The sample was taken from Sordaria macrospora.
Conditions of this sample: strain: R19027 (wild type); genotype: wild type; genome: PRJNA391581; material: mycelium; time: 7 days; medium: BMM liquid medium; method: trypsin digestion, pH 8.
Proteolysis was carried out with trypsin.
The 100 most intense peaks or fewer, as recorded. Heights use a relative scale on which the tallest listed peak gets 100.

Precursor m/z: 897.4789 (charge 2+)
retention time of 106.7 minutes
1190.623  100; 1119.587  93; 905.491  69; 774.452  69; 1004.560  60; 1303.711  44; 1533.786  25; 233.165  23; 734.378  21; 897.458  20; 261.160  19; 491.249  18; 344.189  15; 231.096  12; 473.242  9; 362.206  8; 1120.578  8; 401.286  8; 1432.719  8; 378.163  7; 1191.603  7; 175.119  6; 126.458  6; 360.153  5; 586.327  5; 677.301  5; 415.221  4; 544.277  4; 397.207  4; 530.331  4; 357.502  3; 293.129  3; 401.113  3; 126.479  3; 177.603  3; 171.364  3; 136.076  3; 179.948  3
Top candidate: IFTELADVMPFEILR
Certainty: 99%
Alternative assignments: none
Modified residues: none
Theoretical neutral mass: 1792.9433 Da
Precursor error: -0.1 ppm
Bonds covered: 11 of 14
Protein match: Pre-mRNA-splicing factor (SMACR_02141, A0A8S8ZTB4)
Residues: 1003-1017
Species: Sordaria macrospora
Observed mass: 1792.943 Da
Fragment assignments:
mz,ion
175.119,y1
231.096,int. TE
233.165,a2
261.160,b2
360.153,int. FTE-H2O
362.206,b3
378.163,int. FTE
401.286,y3
415.221,int. TELA
473.242,b4-H2O
491.249,b4
530.331,y4
586.327,b5-H2O
774.452,y6
905.491,y7
1004.560,y8
1119.587,y9
1190.623,y10
1303.711,y11
1533.786,y13